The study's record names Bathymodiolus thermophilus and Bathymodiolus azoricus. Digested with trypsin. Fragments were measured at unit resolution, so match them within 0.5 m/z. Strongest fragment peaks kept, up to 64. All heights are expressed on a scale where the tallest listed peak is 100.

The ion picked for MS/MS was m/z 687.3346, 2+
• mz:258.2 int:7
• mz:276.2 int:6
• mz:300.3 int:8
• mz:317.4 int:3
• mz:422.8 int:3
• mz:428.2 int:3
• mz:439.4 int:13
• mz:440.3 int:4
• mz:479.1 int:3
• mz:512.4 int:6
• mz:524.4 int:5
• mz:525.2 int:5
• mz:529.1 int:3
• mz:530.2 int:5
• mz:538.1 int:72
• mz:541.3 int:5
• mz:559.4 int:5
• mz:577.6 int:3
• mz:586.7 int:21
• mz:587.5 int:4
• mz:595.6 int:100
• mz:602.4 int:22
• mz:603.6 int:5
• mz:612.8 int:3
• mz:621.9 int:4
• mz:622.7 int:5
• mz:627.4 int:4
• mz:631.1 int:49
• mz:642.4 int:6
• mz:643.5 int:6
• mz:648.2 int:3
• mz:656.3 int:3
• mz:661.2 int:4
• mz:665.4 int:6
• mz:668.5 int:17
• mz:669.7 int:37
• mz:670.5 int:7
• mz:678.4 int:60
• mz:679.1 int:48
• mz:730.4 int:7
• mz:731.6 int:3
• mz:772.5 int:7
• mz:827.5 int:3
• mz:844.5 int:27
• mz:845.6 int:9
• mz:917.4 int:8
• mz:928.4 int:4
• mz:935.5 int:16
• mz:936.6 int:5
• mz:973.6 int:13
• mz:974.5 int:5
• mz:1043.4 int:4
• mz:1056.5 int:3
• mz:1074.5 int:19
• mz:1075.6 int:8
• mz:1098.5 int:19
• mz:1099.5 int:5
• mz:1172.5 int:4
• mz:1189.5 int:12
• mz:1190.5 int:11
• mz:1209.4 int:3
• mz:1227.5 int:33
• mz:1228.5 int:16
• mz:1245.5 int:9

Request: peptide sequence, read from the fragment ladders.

The precursor has m/z 687.3346 and charge 2+, which gives a neutral mass of 1372.655 Da.

From a start of water plus a proton (19.018), the y ions read from the C-terminal end:
y2 276.2: +257.2 = possibly A + W, or E + K/Q, or R + T
y3 439.4: +163.2 = Y
y4 602.4: +163.0 = Y
y5 730.4: +128.0 = K/Q
y6 844.5: +114.1 = N
y7 973.6: +129.1 = E
y8 1074.5: +100.9 = T
y9 1189.5: +115.0 = D
Delta (MH+ - last y): 184.2 = possibly A + L/I, or P + S

Reading the b ions from the N-terminus, with a proton (1.007) as the start:
b(n) 300.3: +299.3 = possibly L/I + W
b(n) 530.2: +229.9 = possibly D + D, or E + T, or M + V
b(n) 772.5: +242.3 = possibly E + L/I, or K/Q + N
b(n) 935.5: +163.0 = Y
b(n) 1098.5: +163.0 = Y
b(n) 1227.5: +129.0 = E
From the last b ion to the whole peptide (MH+, less water): 128.2 = K/Q

So far the sequence reads {184.2}DTEN(K/Q)YYE(K/Q), with masses in place of the unread parts.

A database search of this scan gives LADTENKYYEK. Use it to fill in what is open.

The gap of 184.2 is LA, calculated 184.121.
Calculated mass 1372.651 Da; observed 1372.655 Da.

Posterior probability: 0.99
Marked peaks: 595.6 y9^2, 538.1 y8^2, 678.4 parent-H2O^2, 631.1 y10^2, 1227.5 b10, 844.5 y6, 602.4 y4, 1098.5 b9, 1074.5 y8, 1228.5 b10 13C, 935.5 b8, 439.4 y3, 973.6 y7, 1189.5 y9, 1190.5 y9 13C, 845.6 y6 13C, 1075.6 y8 13C, 300.3 b3, 917.4 b8-H2O, 772.5 b7, 730.4 y5, 258.2 y2-H2O, 512.4 b5-H2O, 276.2 y2, 974.5 y7 13C, 936.6 b8 13C, 1099.5 b9 13C, 530.2 b5, 627.4 b6-NH3, 440.3 y3 13C, 422.8 y6^2, 1056.5 y8-H2O, 1209.4 b10-H2O, 827.5 y6-NH3